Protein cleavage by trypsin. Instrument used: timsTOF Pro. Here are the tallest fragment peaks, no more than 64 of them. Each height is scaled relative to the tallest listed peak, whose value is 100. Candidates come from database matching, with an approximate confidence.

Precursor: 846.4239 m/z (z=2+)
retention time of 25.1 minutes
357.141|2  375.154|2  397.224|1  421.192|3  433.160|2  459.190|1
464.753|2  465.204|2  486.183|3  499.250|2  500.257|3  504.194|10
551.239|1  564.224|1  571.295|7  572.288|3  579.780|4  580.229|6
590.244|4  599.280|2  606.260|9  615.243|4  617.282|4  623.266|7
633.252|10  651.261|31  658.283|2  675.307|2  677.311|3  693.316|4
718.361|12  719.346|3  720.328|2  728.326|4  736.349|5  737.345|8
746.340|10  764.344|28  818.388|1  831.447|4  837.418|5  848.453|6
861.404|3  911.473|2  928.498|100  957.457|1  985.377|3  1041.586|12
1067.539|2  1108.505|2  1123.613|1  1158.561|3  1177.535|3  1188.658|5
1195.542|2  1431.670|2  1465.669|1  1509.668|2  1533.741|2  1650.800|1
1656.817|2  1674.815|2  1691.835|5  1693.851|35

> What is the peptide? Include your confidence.
  ASSEEFIPIFANNPR (99%)

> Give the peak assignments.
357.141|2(b4-H2O)  375.154|2(b4)  397.224|1(?)  421.192|3(?)  433.160|2(?)  459.190|1(?)
464.753|2(y8(2+))  465.204|2(?)  486.183|3(b5-H2O)  499.250|2(?)  500.257|3(y4)  504.194|10(b5)
551.239|1(?)  564.224|1(?)  571.295|7(y5)  572.288|3(?)  579.780|4(?)  580.229|6(?)
590.244|4(?)  599.280|2(?)  606.260|9(?)  615.243|4(?)  617.282|4(?)  623.266|7(a6)
633.252|10(b6-H2O)  651.261|31(b6)  658.283|2(?)  675.307|2(?)  677.311|3(?)  693.316|4(?)
718.361|12(y6)  719.346|3(?)  720.328|2(?)  728.326|4(?)  736.349|5(a7)  737.345|8(?)
746.340|10(b7-H2O)  764.344|28(b7)  818.388|1(?)  831.447|4(y7)  837.418|5(parent-H2O(2+))  848.453|6(?)
861.404|3(b8)  911.473|2(y8-NH3)  928.498|100(y8)  957.457|1(?)  985.377|3(?)  1041.586|12(y9)
1067.539|2(?)  1108.505|2(?)  1123.613|1(?)  1158.561|3(?)  1177.535|3(?)  1188.658|5(y10)
1195.542|2(?)  1431.670|2(?)  1465.669|1(?)  1509.668|2(?)  1533.741|2(?)  1650.800|1(?)
1656.817|2(?)  1674.815|2(?)  1691.835|5(parent)  1693.851|35(?)

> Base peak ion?
m/z 928.498 is assigned as y8, that is, the last 8 residues (PIFANNPR), charge 1+.

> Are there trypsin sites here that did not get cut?
No missed cleavages.